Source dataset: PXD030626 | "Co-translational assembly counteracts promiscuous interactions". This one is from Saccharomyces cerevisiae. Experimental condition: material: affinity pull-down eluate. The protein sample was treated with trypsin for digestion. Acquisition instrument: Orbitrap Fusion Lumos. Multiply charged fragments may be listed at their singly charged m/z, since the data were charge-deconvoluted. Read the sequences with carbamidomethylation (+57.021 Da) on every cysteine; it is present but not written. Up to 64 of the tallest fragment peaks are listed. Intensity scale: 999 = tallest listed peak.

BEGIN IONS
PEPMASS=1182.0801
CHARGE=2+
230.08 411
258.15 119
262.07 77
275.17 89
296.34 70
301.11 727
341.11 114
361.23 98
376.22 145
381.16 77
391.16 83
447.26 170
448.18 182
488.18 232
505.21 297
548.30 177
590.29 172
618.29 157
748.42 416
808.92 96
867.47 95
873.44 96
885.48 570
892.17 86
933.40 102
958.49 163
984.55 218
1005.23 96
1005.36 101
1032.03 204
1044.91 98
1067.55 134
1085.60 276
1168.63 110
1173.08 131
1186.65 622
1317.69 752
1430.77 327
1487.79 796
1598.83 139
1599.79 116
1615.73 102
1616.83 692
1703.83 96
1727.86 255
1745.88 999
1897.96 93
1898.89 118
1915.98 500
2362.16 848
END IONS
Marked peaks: y16 = 1745.88 | y14 = 1487.79 | y12 = 1317.69 | b3 = 301.11 | y15 = 1616.83 | y11 = 1186.65 | y8 = 885.48 | y18 = 1915.98 | y7 = 748.42 | b2 = 230.08 | y13 = 1430.77 | b5 = 505.21 | y10 = 1085.60 | y16-H2O = 1727.86 | b5-NH3 = 488.18 | y9 = 984.55 | y19++ = 1032.03 | b4 = 448.18 | y5 = 548.30 | a6 = 590.29 | y4 = 447.26 | y18++ = 958.49 | b6 = 618.29 | y3 = 376.22 | y15-H2O = 1598.83 | y20++ = 1067.55 | p-H2O++ = 1173.08 | y2-NH3 = 258.15 | b18-H2O = 1898.89 | y15-NH3 = 1599.79 | y11-H2O = 1168.63 | b15 = 1615.73 | b9 = 933.40 | y15++ = 808.92 | y16++ = 873.44 | y8-H2O = 867.47 | y18-H2O = 1897.96 | y2 = 275.17 | internal DAFG = 391.16
Candidate: NDAFGIEEGLMTTVHSLTATQK
Probability correct: 99%
Mass error: -0.8 ppm
Explained intensity: 86%
Source protein: Glyceraldehyde-3-phosphate dehydrogenase 3 (TDH3, P00359)
Residues: 163-184
Organism: Saccharomyces cerevisiae
Neutral mass: 2362.146 Da
Termini: one end was not made by the enzyme
Stretches of unproven order: N1-D2, S16-L17, Q21-K22